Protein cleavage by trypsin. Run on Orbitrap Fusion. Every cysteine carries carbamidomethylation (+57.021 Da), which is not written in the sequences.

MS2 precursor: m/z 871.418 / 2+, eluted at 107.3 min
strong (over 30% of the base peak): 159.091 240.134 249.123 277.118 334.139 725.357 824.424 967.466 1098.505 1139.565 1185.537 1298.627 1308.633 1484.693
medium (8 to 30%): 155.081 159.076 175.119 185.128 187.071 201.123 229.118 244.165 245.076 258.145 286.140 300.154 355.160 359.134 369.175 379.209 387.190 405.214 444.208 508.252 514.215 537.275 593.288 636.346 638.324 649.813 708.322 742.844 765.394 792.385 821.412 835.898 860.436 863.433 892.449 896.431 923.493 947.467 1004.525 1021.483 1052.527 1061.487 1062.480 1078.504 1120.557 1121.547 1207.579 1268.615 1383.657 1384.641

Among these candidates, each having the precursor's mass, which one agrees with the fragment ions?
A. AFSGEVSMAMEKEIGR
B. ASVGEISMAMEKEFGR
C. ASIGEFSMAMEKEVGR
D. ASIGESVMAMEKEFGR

B = ASVGEISMAMEKEFGR. Tally of matched b and y ions: 2 for A, 18 for B, 4 for C and 11 for D.

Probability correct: 99%
Marked peaks: y1 175.12, y3 379.21, y4 508.25, y5 636.35, y6 765.39, y7 896.43, y8 967.47, y9 1098.51, y10 1185.54, y11 1298.63, y11++ 649.81, y13 1484.69, y13++ 742.84, y14++ 792.39, y15++ 835.90, b2 159.08, b3 258.15, b5 444.21, b3-H2O 240.13, int. VGE 286.14, int. GEI 300.15, int. EKE-H2O 369.18, int. EKE 387.19, int. KEF 405.21
Apparently also in the isolation window: FEGVTSVEALDDMTVK, charge 2, m/z 870.92; its peaks: b2 277.12, b3 334.14, y6 708.32, y7 821.41, y8 892.45, y9 1021.48, y10 1120.56, y12 1308.63